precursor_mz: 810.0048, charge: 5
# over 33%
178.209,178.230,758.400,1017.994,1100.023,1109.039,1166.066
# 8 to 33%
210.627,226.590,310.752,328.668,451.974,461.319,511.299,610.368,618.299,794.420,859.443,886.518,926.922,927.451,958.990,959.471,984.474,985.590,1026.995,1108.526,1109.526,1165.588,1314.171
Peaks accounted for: 1017.994 [b18-H2O++]; 758.400 [y14++]; 1100.023 [b19-NH3++]; 1026.995 [b18++]; 859.443 [y16++]; 511.299 [y4]; 985.590 [y8]; 959.471 [b26+++]; 1108.526 [b19++]; 886.518 [y7]; 926.922 [b16++]; 610.368 [y5]; 618.299 [b16+++]
Leading candidate: LVNTISWHHEHGSQPELSYLMASGSNNAVIYVHNLK
Conf.: strong
Calculated mass: 4044.9905 Da
Precursor mass error: -0.7 ppm
Backbone bonds with an ion: 10 of 35
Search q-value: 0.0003
From protein: Gem-associated protein 5 (GEMIN5, Q8TEQ6)
Residues: 580-615
Stretches of unproven order: L1-E16, L17-S18, M21-A22, S23-N26, N27-A28, I30-Y31, H33-K36

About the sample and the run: Taxon: Homo sapiens. Sample details: strain: HEK293T; material: cells; genotype: mysterin RING finger and RZ finger mutant (H4014N/H4509A) overexpression; extract: K-ε-GG ubiquitin remnant peptide enrichment. Digestion was done with trypsin. Acquired on Orbitrap Fusion Lumos with HCD.